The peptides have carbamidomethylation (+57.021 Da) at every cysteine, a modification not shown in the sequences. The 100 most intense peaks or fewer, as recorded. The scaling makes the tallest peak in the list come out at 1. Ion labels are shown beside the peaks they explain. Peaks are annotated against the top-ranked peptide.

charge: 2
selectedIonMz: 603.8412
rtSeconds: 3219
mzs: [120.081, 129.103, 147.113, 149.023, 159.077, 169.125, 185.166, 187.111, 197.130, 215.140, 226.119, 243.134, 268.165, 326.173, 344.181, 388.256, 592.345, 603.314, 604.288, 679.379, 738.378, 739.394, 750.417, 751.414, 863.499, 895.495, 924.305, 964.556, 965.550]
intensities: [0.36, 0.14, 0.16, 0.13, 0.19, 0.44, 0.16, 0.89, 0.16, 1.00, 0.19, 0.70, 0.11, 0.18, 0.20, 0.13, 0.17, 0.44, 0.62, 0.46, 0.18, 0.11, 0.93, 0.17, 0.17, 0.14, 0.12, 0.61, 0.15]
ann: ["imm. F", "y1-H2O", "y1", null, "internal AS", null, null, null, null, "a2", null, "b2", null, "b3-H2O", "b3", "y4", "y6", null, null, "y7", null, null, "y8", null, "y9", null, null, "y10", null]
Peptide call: LETLASGFGIAK
Assignment confidence: 0.99
Runners-up: none
Modifications: none | Formula: C55H91N13O17 | Theoretical neutral mass: 1205.6656 Da | Precursor error: +1.9 ppm | Intensity explained: 58% | Backbone bonds with an ion: 7 of 11 | Source protein: Putative N-acetylmannosamine-6-phosphate 2-epimerase (nanE, Q577K0) | Observed mass: 1205.668 Da | Order not fixed by the main ion series: L1-E2, G7-F8, G9-A11

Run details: The sample was sourced from Brucella abortus. Recorded for this sample: strain: 104-M; material: cells. Proteins were proteolysed with trypsin. The measurements were made on Q Exactive.